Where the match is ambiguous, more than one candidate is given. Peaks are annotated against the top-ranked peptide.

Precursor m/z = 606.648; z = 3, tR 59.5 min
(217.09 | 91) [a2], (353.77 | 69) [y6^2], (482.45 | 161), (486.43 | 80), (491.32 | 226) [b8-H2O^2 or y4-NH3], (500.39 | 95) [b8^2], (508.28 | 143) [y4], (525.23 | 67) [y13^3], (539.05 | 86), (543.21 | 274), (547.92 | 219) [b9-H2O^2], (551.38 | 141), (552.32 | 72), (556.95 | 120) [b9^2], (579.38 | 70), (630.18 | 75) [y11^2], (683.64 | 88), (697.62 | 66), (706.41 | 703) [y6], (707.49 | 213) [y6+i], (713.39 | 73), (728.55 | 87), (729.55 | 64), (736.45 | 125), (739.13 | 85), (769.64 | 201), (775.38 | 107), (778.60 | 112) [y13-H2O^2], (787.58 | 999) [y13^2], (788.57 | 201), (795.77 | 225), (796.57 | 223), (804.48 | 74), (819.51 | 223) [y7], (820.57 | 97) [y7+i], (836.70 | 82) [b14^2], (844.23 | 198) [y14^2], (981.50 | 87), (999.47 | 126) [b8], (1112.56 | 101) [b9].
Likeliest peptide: MLWEHNSTIVVM[+15.9949]LTK
Conf.: secure, 99%
Chemical formula: C81H132N20O23S2; Monoisotopic mass: 1816.9216 Da; Bonds covered: 7 of 14; Observed mass: 1816.922 Da; Residues the ladder does not order: W3-E4, H5-T8, M12-T14

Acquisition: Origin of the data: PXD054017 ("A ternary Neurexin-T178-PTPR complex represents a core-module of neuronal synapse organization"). Species listed for the study: Mus musculus and Rattus norvegicus. The sample was digested using trypsin. Ions fragmented via CID. Fragment masses are of low resolution, good to about 0.5 m/z.